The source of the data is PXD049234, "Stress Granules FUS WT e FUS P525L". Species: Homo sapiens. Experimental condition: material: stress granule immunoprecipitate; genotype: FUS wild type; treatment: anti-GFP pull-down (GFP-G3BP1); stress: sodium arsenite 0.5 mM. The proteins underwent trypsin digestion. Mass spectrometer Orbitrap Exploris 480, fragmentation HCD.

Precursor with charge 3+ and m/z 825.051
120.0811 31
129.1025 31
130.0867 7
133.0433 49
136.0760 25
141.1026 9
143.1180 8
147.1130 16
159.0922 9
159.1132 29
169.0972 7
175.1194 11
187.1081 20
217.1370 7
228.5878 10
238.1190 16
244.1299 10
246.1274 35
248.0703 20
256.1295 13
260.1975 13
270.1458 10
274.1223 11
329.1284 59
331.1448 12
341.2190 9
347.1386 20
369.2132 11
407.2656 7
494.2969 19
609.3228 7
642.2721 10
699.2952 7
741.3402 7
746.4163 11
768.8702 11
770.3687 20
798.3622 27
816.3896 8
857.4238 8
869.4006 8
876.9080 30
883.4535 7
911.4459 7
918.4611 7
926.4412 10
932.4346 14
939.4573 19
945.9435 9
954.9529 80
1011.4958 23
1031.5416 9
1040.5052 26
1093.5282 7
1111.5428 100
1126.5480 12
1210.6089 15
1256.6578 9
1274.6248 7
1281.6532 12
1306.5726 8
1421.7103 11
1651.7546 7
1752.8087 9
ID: VSC[Carbamidomethyl]LGVTDDGM[Carbamidomethyl]AVATGSWDSFLK (15%) or VSC[Carbamidomethyl]LGVTD[Carbamidomethyl]DGMAVATGSWDSFLK (15%) or VSC[Carbamidomethyl]LGVTDD[Carbamidomethyl]GMAVATGSWDSFLK (15%)
The fragments leave the site open.
Measured neutral mass: 2472.131 Da
Ion assignments, taking the likeliest candidate:
ion	m/z
imm. F	120.0811
y1-H2O	129.1025
y1-NH3	130.0867
imm. C(cam)	133.0433
y1	147.1130
imm. W	159.0922
a2	159.1132
b2-H2O	169.0972
b2	187.1081
y2	260.1975
b3-H2O	329.1284
internal C[Carbamidomethyl]LG	331.1448
b3	347.1386
y3	407.2656
y4	494.2969
y5	609.3228
y8	939.4573
y9	1040.5052
y10-H2O	1093.5282
y10	1111.5428
y11	1210.6089
y12	1281.6532